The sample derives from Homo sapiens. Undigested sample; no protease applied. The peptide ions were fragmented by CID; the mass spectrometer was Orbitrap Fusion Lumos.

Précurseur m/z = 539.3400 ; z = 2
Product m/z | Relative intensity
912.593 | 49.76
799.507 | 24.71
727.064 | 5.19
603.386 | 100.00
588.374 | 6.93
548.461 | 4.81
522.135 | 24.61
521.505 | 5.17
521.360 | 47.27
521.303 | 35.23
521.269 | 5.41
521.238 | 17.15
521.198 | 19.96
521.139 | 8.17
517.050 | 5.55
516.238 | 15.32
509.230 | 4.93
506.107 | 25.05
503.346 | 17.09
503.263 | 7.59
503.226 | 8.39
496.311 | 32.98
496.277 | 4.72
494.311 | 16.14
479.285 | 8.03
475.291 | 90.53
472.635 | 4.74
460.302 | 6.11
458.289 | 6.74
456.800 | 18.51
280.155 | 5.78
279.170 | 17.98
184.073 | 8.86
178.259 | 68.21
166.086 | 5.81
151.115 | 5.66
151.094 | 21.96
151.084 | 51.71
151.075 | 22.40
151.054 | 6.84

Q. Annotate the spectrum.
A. y1 166.086 | y2 279.170 | b8²⁺ 456.800 | y4 475.291 | y5 588.374 | b5 603.386 | b7 799.507 | b8 912.593

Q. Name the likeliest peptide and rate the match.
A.
  KTFLIPVLF (98%)